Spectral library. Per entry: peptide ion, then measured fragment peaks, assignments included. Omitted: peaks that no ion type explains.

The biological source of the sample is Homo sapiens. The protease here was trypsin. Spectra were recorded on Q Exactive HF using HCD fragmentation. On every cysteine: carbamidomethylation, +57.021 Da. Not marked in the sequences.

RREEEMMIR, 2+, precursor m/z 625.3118
175.119 -> I=0.23 = y1
288.202 -> I=0.13 = y2
313.209 -> I=0.11 = b2
469.208 -> I=0.24 = y7++
547.259 -> I=0.19 = y8++
550.280 -> I=0.05 = y4
616.305 -> I=0.22 = precursor-H2O++
616.798 -> I=1.00 = precursor-NH3++
919.405 -> I=0.08 = y7-H2O
937.403 -> I=0.06 = y7
1093.515 -> I=0.05 = y8
Est. probability: 0.99

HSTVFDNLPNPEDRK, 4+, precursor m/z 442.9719
120.081 -> I=1.00 = imm. F
129.103 -> I=0.10 = y1-H2O
184.108 -> I=0.12 = PN-CO internal
207.087 -> I=0.09 = b2-H2O
212.103 -> I=0.41 = PN internal
225.098 -> I=0.21 = b2
230.077 -> I=0.30 = DN internal
263.102 -> I=0.14 = FD internal
303.214 -> I=0.10 = y2
308.135 -> I=0.21 = b3-H2O
322.672 -> I=0.15 = y5++
326.145 -> I=0.18 = b3
377.145 -> I=0.07 = FDN internal
379.693 -> I=0.06 = y6++
397.220 -> I=0.09 = a4
407.203 -> I=0.26 = b4-H2O
418.241 -> I=0.13 = y3
419.705 -> I=0.11 = y7-NH3++
425.214 -> I=0.56 = b4
428.219 -> I=0.59 = y7++
572.281 -> I=0.11 = b5
590.786 -> I=0.11 = y10-NH3++
599.298 -> I=0.07 = y10++
644.335 -> I=0.75 = y5
687.313 -> I=0.11 = b6
758.377 -> I=0.15 = y6
801.351 -> I=0.16 = b7
855.432 -> I=0.44 = y7
Est. probability: 0.99